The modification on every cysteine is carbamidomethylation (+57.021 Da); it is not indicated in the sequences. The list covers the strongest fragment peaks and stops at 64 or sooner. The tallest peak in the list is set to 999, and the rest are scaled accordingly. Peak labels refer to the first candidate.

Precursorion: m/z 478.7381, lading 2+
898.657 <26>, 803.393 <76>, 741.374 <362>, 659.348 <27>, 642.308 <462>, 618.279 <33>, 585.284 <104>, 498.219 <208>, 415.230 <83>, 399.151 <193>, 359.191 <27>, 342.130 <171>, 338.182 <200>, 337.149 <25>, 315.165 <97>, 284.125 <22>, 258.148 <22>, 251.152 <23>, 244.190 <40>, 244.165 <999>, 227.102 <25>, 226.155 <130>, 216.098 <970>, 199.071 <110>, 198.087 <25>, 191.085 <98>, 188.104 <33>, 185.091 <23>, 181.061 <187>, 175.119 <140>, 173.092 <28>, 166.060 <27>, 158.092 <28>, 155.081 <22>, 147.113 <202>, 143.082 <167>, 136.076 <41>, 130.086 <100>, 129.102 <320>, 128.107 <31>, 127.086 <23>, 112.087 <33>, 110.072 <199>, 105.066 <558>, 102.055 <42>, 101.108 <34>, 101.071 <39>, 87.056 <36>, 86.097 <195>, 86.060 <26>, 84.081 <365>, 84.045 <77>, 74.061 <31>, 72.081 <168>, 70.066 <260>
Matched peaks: y1+ +K = 147.113; y2+ +P = 244.165; y3+ +D = 359.191; y5+ +PE = 585.284; y6+ +G = 642.308; y7+ +V = 741.374; b2+ +SQ = 216.098; b3+ +V = 315.165; y1-H2O+ = 129.102; y1-NH3+ = 130.086; y2-H2O+ = 226.155; b2-H2O+ = 198.087; b2-NH3+ = 199.071; a2+ = 188.104; internal-GP-CO = 127.086; internal-GP = 155.081; internal-PE = 227.102; internal-GPE = 284.125; internal-PED = 342.130; internal-GPED = 399.151; imm. P = 70.066; imm. V = 72.081; imm. E-H2O = 84.045; imm. K-NH3 = 84.081; imm. Q = 101.071; imm. K = 101.108; imm. E = 102.055
Assignment: SQVGPEDPK
Assignment confidence: very strong
Backbone bonds with an ion: 6 of 8; Organism: Mus musculus; Precursor neutral mass: 955.462 Da; Residues whose order the peaks leave open: S1-Q2, P5-E6

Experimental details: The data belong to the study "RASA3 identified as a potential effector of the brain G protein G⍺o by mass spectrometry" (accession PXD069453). organism=Mus musculus. Sample details: material: whole brain lysate immunoprecipitate; treatment: anti-Gαo IP, GTPγS; dose: 100 µM nucleotide; extract: gel plug in-gel tryptic digest. Digestion was done with trypsin. For these measurements the instrument was Q Exactive Plus.